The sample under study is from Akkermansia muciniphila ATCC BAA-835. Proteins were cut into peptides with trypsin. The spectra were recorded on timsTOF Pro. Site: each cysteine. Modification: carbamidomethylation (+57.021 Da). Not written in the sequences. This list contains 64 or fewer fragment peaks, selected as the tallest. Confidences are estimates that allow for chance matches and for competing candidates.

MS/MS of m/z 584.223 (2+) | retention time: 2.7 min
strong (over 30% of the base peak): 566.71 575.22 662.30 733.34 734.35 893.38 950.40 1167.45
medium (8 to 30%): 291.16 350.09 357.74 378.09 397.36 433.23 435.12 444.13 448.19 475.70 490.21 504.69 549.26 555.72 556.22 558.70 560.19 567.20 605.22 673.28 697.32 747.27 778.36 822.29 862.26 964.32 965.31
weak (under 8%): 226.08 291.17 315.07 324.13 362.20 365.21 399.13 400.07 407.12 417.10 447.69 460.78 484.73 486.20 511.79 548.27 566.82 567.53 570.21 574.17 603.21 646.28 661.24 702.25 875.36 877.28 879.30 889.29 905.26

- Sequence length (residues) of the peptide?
  12 residues.

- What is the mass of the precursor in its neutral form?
  Computed: 1166.431 Da. Method: (m/z − 1.00728) × 2.

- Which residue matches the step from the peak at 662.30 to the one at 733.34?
  gap=71.04; residue=alanine (A); residue mass=71.04

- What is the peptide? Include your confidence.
  * GCGCANDAASGK (90%)

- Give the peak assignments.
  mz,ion
1167.45,p+
950.40,y10+
575.22,p-H2O++
662.30,y7+
893.38,y9+
733.34,y8+
433.23,y5+
475.70,y10++
435.12,b4+
291.16,y3+
378.09,int CGC
964.32,b10+
555.72,y11++
407.12,a4+
875.36,y9-H2O+
548.27,y6+
417.10,b4-H2O+
362.20,y4+
877.28,b9+

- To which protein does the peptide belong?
  Uncharacterized protein (Amuc_0883, B2UQI1), residues 11 to 22.

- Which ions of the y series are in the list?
  y3, y4, y5, y6, y7, y8, y9, y10 and y11.

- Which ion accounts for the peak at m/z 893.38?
  m/z 893.38 is labelled y9+, which refers to the last 9 residues (CANDAASGK), charge 1+.

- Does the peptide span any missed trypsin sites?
  None.